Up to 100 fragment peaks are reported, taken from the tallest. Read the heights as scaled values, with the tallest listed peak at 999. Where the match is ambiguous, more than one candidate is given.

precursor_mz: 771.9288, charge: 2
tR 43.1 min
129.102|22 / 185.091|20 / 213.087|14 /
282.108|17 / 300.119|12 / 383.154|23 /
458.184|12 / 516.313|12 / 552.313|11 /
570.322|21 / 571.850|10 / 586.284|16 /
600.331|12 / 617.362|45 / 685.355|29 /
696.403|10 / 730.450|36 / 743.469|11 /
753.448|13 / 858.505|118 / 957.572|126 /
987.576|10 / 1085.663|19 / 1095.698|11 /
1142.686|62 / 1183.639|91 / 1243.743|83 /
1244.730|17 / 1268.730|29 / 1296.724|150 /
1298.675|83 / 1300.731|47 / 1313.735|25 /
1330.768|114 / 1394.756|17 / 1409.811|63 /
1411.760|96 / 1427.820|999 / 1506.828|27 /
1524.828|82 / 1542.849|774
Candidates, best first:
* DPSTGKVQLTRDII - 99%
Modifications: none | Mass error: +1.1 ppm | Intensity explained: 87% | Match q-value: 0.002 | Protein: Synaptotagmin-11 (SYT11, Q9BT88) | Precursor neutral mass: 1541.843 Da | Order taken from the database: none
Fragment annotation: 516.313 y4; 617.362 y5; 730.450 y6; 858.505 y7; 957.572 y8; 1085.663 y9; 1142.686 y10; 571.850 y10^2+; 1243.743 y11; 1330.768 y12; 1427.820 y13; 213.087 b2; 300.119 b3; 458.184 b5; 586.284 b6; 685.355 b7; 1183.639 b11; 1298.675 b12; 1411.760 b13; 600.331 y5-17; 1313.735 y12-17; 1409.811 y13-18; 282.108 b3-18; 383.154 b4-18; 185.091 a2; 1542.849 prec; 570.322 PSTGKV internal

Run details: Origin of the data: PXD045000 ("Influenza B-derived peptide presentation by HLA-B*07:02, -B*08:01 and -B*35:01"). The sample was obtained from Homo sapiens. Sample conditions: strain: C1R.B*07:02; material: B-lymphoblastoid cells; genotype: transfected with HLA-B*07:02; treatment: uninfected; extract: HLA class I peptides immunopurified with W6/32 antibody; fraction: pool 8. The peptides were analyzed without enzymatic digestion. MS/MS acquired on Q Exactive.